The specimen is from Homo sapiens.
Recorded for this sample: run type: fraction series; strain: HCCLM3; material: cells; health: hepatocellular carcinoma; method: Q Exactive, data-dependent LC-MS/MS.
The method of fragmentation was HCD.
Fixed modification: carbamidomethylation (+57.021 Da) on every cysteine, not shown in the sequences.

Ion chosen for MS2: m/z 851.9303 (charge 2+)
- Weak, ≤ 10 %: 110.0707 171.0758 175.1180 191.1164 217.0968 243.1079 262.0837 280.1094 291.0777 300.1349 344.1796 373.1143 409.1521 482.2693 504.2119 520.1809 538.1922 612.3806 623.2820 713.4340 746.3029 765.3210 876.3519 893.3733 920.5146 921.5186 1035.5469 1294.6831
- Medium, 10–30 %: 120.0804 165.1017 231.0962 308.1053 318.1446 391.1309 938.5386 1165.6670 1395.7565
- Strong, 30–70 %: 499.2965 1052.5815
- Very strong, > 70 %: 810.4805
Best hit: FCTELNQPTLPNIR
P(correct): 99%
Molecular formula: C74H119N21O23S | Theoretical neutral mass: 1701.8508 Da | Precursor error: -2.8 ppm | Bonds covered: 10 of 13 | From protein: Endonuclease/exonuclease/phosphatase family domain-containing protein 1 (EEPD1, Q7L9B9) | Position in protein: 311-324 | Observed mass: 1701.846 Da | Order not fixed by the main ion series: F1-C2, P11-I13
Peak identities: y7 = 810.4805 | y4 = 499.2965 | y9 = 1052.5815 | imm F = 120.0804 | b2 = 308.1053 | y8 = 938.5386 | y10 = 1165.6670 | y12 = 1395.7565 | int TE = 231.0962 | y4-NH3 = 482.2693 | y8-NH3 = 921.5186 | y1 = 175.1180 | int TEL = 344.1796 | b4 = 538.1922 | y9-NH3 = 1035.5469 | b3 = 409.1521 | b4-H2O = 520.1809 | y5 = 612.3806 | b7 = 893.3733 | a2 = 280.1094 | y6 = 713.4340 | int NQ = 243.1079 | int CT = 262.0837 | int CTEL = 504.2119 | b7-NH3 = 876.3519 | b6 = 765.3210